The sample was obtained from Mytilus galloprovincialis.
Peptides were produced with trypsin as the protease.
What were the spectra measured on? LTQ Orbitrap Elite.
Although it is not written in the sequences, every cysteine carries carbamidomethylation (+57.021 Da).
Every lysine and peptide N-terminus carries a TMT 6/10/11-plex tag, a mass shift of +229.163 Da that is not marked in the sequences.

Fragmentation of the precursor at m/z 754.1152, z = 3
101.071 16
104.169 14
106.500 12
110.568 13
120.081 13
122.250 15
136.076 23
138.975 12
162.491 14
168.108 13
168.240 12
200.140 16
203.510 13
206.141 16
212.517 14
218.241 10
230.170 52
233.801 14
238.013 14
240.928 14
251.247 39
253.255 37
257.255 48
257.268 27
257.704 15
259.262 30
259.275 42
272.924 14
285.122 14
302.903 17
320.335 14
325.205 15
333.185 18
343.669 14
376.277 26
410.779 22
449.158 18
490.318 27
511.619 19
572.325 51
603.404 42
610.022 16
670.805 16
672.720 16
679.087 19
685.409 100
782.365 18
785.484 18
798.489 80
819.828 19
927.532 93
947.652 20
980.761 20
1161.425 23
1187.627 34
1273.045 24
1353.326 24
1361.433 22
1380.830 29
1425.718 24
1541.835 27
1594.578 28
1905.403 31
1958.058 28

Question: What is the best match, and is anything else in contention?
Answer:
1) LDNLLEQVNILYLNK: very high

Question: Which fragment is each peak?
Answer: 101.071 -> imm(Q) | 136.076 -> imm(Y) | 230.170 -> tag ion | 376.277 -> y1 | 490.318 -> y2 | 572.325 -> b3 | 603.404 -> y3 | 685.409 -> b4 | 798.489 -> b5 | 927.532 -> b6

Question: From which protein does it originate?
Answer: Influenza virus NS1A-binding protein (MGAL_10B067324, A0A8B6D1F6), residues 229 to 243.